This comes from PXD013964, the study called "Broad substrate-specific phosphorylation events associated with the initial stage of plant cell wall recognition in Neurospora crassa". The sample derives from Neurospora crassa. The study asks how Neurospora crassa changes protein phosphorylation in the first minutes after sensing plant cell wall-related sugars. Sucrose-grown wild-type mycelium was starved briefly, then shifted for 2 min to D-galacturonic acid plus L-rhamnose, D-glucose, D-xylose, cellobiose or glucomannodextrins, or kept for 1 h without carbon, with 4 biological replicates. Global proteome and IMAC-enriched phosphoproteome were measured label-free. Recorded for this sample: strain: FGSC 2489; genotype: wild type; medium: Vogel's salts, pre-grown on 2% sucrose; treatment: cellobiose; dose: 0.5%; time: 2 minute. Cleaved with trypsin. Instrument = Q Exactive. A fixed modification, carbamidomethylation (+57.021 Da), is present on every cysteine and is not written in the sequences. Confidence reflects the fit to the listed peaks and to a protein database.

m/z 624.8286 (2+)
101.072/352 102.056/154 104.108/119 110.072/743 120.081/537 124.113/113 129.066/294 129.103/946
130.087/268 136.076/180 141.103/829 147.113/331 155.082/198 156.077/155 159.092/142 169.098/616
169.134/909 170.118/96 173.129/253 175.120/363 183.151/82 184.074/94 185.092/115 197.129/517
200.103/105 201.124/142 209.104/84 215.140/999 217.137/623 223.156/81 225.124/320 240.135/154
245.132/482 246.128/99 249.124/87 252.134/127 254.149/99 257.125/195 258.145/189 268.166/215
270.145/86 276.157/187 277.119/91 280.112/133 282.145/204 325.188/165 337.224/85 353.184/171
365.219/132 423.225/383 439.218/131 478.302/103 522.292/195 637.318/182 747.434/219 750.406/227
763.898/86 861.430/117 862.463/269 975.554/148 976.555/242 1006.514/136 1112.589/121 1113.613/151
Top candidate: EIGAQLDVFEK (0.99)
Chemical formula: C56H89N13O19; Calculated mass: 1247.6398 Da; Share of listed intensity explained: 37%; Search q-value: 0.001; Protein's organism: Neurospora crassa; Measured neutral mass: 1247.643 Da; Order not shown by the fragments: E1-I2, G3-Q5
Explained peaks: 215.140 = a2; 129.103 = y1-H2O; 120.081 = immonium F; 423.225 = y3; 101.072 = immonium Q; 147.113 = y1; 225.124 = b2-H2O; 130.087 = y1-NH3; 750.406 = y6; 282.145 = b3-H2O; 522.292 = y4; 257.125 = internal GAQ; 258.145 = y2-H2O; 276.157 = y2; 637.318 = y5; 353.184 = b4-H2O; 102.056 = a1; 1006.514 = y9; 861.430 = y7-NH3